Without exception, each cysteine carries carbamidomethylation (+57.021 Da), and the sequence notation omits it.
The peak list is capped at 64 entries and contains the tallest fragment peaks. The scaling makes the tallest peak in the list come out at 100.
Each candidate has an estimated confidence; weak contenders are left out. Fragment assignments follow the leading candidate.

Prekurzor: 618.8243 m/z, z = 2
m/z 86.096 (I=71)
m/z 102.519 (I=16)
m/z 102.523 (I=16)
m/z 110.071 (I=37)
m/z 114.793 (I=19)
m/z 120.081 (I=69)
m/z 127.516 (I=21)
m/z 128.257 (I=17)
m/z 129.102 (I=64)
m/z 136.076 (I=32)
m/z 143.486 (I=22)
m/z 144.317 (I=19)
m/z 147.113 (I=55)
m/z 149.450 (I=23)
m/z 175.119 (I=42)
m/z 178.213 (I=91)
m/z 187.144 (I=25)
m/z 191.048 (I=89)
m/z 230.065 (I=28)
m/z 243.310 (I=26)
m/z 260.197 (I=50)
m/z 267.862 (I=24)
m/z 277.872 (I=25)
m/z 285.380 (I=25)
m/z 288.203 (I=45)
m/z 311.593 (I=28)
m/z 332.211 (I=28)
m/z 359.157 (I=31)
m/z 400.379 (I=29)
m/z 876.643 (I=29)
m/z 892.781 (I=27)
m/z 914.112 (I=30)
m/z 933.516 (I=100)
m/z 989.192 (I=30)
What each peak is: no ion series assigned
Top candidate: unidentified
Precursor neutral mass: 1235.634 Da

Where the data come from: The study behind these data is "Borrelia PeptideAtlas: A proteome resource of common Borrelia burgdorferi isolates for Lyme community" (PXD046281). The sample derives from Borreliella burgdorferi. Sample conditions: run type: fraction series; strain: B31-5A4; extract: total proteome, high pH reversed-phase fractionation; fraction: fraction 2.